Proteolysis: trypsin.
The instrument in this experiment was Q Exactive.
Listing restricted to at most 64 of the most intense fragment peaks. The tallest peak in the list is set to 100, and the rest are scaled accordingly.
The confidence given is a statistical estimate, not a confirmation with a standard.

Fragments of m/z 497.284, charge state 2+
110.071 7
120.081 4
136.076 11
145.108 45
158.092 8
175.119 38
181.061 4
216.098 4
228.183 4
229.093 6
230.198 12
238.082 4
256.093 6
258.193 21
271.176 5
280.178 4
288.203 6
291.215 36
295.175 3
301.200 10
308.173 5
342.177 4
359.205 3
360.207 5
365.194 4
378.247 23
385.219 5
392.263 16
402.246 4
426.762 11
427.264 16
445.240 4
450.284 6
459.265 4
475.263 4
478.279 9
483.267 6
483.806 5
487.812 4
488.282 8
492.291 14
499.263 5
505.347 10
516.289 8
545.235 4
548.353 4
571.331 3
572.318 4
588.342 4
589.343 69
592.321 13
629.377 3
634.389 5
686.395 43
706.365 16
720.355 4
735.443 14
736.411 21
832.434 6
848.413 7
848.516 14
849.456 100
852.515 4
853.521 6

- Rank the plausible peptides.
  [+144.1021]-YGINNIR
Est. probability: 99%
Competing matches: nothing close

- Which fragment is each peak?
  136.076 Y immonium, 145.108 whole tag, 158.092 y1-NH3, 175.119 y1, 271.176 y2-NH3, 280.178 a1, 288.203 y2, 308.173 b1, 342.177 internal-INN, 365.194 b2, 385.219 y3-NH3, 402.246 y3, 450.284 a3, 478.279 b3, 488.282 parent-H2O++, 499.263 y4-NH3, 516.289 y4, 592.321 b4, 629.377 y5, 686.395 y6, 706.365 b5

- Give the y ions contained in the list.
  y1, y2, y3, y4, y5 and y6.

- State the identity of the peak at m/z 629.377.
  That peak, m/z 629.377, is y5: the last 5 residues (INNIR), charge 1+.